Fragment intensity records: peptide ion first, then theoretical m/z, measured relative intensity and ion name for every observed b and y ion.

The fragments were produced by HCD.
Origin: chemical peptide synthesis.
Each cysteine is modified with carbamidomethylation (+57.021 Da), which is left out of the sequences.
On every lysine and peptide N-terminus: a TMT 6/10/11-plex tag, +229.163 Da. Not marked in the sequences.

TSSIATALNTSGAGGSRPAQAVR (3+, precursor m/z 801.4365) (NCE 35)
* 175.119/100 (y1+)
* 641.373/73 (y6+)
* 861.488/67 (b7+)
* 689.403/60 (b5+)
* 618.366/56 (b4+)
* 790.451/50 (b6+)
* 1114.595/40 (b22++)
* 1036.546/39 (y22++)
* 505.282/38 (b3+)
* 892.972/37 (y19++)
* 331.218/30 (b1+)
* 974.572/29 (b8+)
* 857.453/24 (y18++)
* 1065.061/23 (b21++)
* 993.030/19 (y21++)
* 881.468/18 (b17++)
* 949.514/17 (y20++)
* 418.250/15 (b2+)
* 771.411/14 (y16++)
* 714.869/13 (y15++)
* 1029.542/13 (b20++)
* 1088.615/11 (b9+)
* 563.807/10 (y12++)
* 607.323/10 (y13++)
* 806.929/9 (y17++)
* 941.528/8 (y9+)
* 1126.608/8 (y12+)
* 1428.730/8 (y15+)
* 274.187/7 (y2+)
* 657.847/6 (y14++)
* 965.513/6 (b19++)
* 998.549/6 (y10+)
* 1314.687/6 (y14+)
* 399.241/4 (y7++)
* 499.778/4 (y10++)
* 544.320/4 (y5+)

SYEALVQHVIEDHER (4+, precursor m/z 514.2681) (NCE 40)
* 609.308/100 (b3+)
* 680.345/82 (b4+)
* 441.220/59 (y3+)
* 798.374/59 (y6+)
* 480.266/52 (b2+)
* 897.442/43 (y7+)
* 317.202/37 (b1+)
* 175.119/34 (y1+)
* 685.290/28 (y5+)
* 793.429/27 (b5+)
* 556.247/16 (y4+)
* 304.162/15 (y2+)
* 1034.501/15 (y8+)
* 517.754/11 (y8++)
* 892.498/5 (b6+)
* 1020.556/5 (b7+)
* 278.627/3 (y4++)
* 579.311/3 (b8++)
* 399.691/2 (y6++)
* 449.225/2 (y7++)
* 1162.560/2 (y9+)

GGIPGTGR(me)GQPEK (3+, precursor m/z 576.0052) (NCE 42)
* 457.297/100 (b3+)
* 602.371/88 (y3+)
* 344.213/49 (b2+)
* 635.359/44 (y10++)
* 376.276/41 (y1+)
* 787.451/29 (y5+)
* 769.441/19 (b7+)
* 505.318/17 (y2+)
* 301.689/16 (y3++)
* 611.371/15 (b5+)
* 712.419/15 (b6+)
* 470.282/11 (b8++)
* 287.192/9 (b1+)
* 675.870/7 (b12++)
* 562.822/6 (b10++)
* 1269.711/6 (y10+)
* 498.793/5 (b9++)
* 507.798/5 (y7++)
* 720.412/4 (y12++)
* 730.430/4 (y4+)
* 479.288/3 (y6++)
* 691.901/3 (y11++)
* 586.833/2 (y9++)

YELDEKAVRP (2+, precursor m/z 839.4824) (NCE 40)
* 750.387/100 (b4+)
* 928.578/94 (y6+)
* 522.276/64 (b2+)
* 464.793/50 (y6++)
* 393.234/48 (b1+)
* 799.535/46 (y5+)
* 654.366/38 (b7++)
* 1156.689/35 (y8+)
* 781.951/29 (b9++)
* 635.360/26 (b3+)
* 618.847/25 (b6++)
* 1285.731/25 (y9+)
* 442.277/20 (y4+)
* 703.900/19 (b8++)
* 272.172/18 (y2+)
* 578.848/14 (y8++)
* 879.430/14 (b5+)
* 1043.605/14 (y7+)
* 116.071/10 (y1+)
* 371.240/10 (y3+)

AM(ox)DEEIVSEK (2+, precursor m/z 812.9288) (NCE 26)
* 563.270/100 (b3+)
* 1062.588/100 (y7+)
* 376.276/93 (y1+)
* 592.350/91 (y3+)
* 691.419/59 (y4+)
* 301.207/44 (b1+)
* 1033.507/38 (b7+)
* 821.355/33 (b5+)
* 934.439/31 (b6+)
* 933.545/30 (y6+)
* 505.318/27 (y2+)
* 1249.582/25 (b9+)
* 692.312/19 (b4+)
* 1177.615/18 (y8+)
* 448.243/16 (b2+)

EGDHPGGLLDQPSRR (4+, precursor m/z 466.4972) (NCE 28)
* 399.223/100 (y11+++)
* 322.185/51 (y5++)
* 598.331/49 (y11++)
* 549.804/38 (y10++)
* 668.320/35 (b4+)
* 610.809/33 (b10++)
* 531.261/31 (b3+)
* 334.664/18 (b4++)
* 521.294/13 (y9++)
* 553.296/11 (b9++)
* 496.754/5 (b8++)
* 436.241/4 (y7++)
* 440.212/4 (b7++)
* 444.909/4 (y12+++)
* 175.119/2 (y1+)
* 258.156/2 (y4++)
* 411.701/2 (b6++)
* 515.305/2 (y4+)
* 643.363/2 (y5+)

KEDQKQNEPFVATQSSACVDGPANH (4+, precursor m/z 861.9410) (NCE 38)
* 644.698/100 (b10+++)
* 563.324/75 (b8+++)
* 595.675/68 (b9+++)
* 495.231/57 (y5+)
* 844.483/52 (b8++)
* 677.721/45 (b11+++)
* 416.252/33 (b3++)
* 966.543/33 (b10++)
* 701.400/30 (b12+++)
* 156.077/26 (y1+)
* 610.258/26 (y6+)
* 1016.078/24 (b11++)
* 270.120/22 (y2+)
* 438.210/21 (y4+)
* 831.498/19 (b3+)
* 520.310/18 (b7+++)
* 779.961/18 (b7++)
* 1051.596/14 (b12++)
* 893.009/10 (b9++)
* 709.326/9 (y7+)
* 869.357/9 (y8+)
* 1114.458/9 (y11+)
* 658.911/8 (b5++)
* 722.940/8 (b6++)
* 735.082/7 (b13+++)
* 940.394/6 (y9+)
* 1027.426/6 (y10+)
* 358.739/4 (b2++)
* 587.428/4 (b1+)
* 1102.120/4 (b13++)
* 482.296/3 (b6+++)
* 716.471/3 (b2+)
* 777.769/3 (b14+++)
* 480.282/2 (b4++)
* 959.556/2 (b4+)
* 1343.564/2 (y13+)
* 294.218/1 (b1++)
* 435.182/1 (y8++)
* 439.610/1 (b5+++)
* 806.779/1 (b15+++)

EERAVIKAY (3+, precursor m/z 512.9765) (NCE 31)
* 589.858/100 (y8++)
* 610.376/82 (y3+)
* 723.460/57 (y4+)
* 322.682/45 (b3++)
* 525.337/45 (y7++)
* 359.213/42 (b1+)
* 893.566/30 (y6+)
* 488.255/25 (b2+)
* 822.529/25 (y5+)
* 182.081/17 (y1+)
* 253.118/17 (y2+)
* 407.735/13 (b5++)
* 927.546/12 (b6+)
* 358.200/10 (b4++)